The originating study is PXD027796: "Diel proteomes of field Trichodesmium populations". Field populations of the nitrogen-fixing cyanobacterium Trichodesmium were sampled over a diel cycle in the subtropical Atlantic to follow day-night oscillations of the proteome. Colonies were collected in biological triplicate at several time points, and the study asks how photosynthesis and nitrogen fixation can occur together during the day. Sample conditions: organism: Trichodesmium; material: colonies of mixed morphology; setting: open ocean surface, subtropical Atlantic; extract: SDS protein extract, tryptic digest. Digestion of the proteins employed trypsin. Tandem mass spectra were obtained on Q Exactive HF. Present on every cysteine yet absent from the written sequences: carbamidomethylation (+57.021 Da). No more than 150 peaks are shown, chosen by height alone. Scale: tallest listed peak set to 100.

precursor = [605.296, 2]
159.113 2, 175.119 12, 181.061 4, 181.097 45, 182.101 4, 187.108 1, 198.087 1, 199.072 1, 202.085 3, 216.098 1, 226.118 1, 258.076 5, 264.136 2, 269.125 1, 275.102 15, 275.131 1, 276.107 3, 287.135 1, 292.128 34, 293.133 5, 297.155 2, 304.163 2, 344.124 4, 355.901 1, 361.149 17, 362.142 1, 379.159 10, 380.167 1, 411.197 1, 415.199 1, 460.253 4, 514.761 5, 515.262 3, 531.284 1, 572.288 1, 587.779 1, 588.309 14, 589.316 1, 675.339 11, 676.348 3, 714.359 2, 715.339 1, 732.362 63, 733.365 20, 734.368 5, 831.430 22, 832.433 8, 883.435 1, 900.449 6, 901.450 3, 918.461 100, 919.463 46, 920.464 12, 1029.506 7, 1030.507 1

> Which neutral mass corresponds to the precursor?
A neutral mass of 1208.577 Da follows from (m/z − 1.00728) × 2.

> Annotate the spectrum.
m/z 175.119: y1
m/z 304.163: y2
m/z 460.253: y4
m/z 531.284: y5
m/z 588.309: y6
m/z 675.339: y7
m/z 732.362: y8
m/z 831.430: y9
m/z 918.461: y10
m/z 292.128: b2
m/z 379.159: b3
m/z 287.135: y2-17
m/z 715.339: y8-17
m/z 900.449: y10-18
m/z 514.761: y11-18^2
m/z 275.102: b2-17
m/z 361.149: b3-18
m/z 264.136: a2
m/z 159.113: int(SV-28)
m/z 187.108: int(SV)
m/z 198.087: int(QS-18)
m/z 216.098: int(QS)
m/z 276.107: b2-17 M+1
m/z 293.133: b2 M+1
m/z 515.262: y11-18^2 M+1
m/z 589.316: y6 M+1
m/z 676.348: y7 M+1
m/z 733.365: y8 M+1
m/z 734.368: y8 M+2
m/z 832.433: y9 M+1
m/z 901.450: y10-18 M+1
m/z 919.463: y10 M+1
m/z 920.464: y10 M+2

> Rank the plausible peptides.
YQSVGSGAGVER (99%)